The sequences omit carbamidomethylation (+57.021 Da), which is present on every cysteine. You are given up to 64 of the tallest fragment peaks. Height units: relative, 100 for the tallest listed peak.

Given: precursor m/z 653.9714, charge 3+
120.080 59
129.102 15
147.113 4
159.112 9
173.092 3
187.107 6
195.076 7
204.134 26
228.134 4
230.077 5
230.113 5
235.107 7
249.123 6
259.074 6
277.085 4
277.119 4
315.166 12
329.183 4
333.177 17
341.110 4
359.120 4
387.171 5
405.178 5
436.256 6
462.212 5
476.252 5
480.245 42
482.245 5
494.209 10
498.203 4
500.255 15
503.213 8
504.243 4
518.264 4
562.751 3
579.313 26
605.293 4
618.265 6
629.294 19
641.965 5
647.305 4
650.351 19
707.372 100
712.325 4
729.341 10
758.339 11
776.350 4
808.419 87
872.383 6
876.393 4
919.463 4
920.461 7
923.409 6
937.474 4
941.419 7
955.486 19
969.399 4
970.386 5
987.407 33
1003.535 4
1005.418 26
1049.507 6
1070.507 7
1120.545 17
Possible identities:
1. EM[+15.9949]KLEENDFTGAVFEGK (confidence 0.99)
Modifications: oxidation on M2 | Molecular formula: C85H130N20O31S | Calculated mass: 1958.8932 Da | Share of listed intensity explained: 82% | Backbone bonds with an ion: 15 of 16 | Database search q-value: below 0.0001 | Protein's organism: Pisum sativum | Order not fixed by the main ion series: E1-M2
Matched peaks: imm. F 120.080, y1-H2O 129.102, y1 147.113, y2-NH3 187.107, y2 204.134, GAV internal 228.134, ND internal 230.077, TGA internal 230.113, FT internal 249.123, b2-H2O 259.074, b2 277.085, FE internal 277.119, y3-H2O 315.166, TGAV internal 329.183, y3 333.177, END-H2O internal 341.110, END internal 359.120, b3-H2O 387.171, b3 405.178, y4 480.245, b8-H2O++ 494.209, b4-H2O 500.255, b8++ 503.213, b4 518.264, y5 579.313, b10-H2O++ 618.265, b5-H2O 629.294, b5 647.305, y6 650.351, y7 707.372, b6-H2O 758.339, b6 776.350, y8 808.419, b7-H2O 872.383, y9-H2O 937.474, b8-CH4SO 941.419, y9 955.486, b8-H2O 987.407, b8 1005.418, y10 1070.507

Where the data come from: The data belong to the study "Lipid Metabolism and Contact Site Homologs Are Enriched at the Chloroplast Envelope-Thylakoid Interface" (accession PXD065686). The biological material was derived from Lathyrus oleraceus. Recorded for this sample: material: chloroplast membrane fraction; extract: sucrose gradient membrane fraction, in-gel tryptic digest. Proteolysis: trypsin. Spectra were acquired on Orbitrap Eclipse.